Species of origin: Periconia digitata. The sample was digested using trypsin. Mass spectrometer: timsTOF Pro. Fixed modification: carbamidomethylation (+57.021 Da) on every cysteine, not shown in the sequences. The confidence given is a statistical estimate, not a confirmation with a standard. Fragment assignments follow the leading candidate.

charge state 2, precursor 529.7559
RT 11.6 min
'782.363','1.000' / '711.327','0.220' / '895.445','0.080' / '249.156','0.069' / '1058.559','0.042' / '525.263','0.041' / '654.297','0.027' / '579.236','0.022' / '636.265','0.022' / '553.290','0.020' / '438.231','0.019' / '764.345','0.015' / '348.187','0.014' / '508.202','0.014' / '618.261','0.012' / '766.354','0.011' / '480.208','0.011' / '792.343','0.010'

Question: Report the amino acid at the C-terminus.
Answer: K = lysine.

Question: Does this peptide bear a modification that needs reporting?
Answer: The answer is no.

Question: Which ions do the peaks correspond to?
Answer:
249.156,a2
348.187,b3
438.231,y4
525.263,y5
654.297,y6
711.327,y7
764.345,y8-H2O
782.363,y8
895.445,y9

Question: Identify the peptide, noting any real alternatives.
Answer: YIAGESYAGK
Match confidence: 99%

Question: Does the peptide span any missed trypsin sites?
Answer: Zero.

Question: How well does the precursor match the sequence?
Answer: The computed m/z is 529.7613; the error is therefore -10.2 ppm.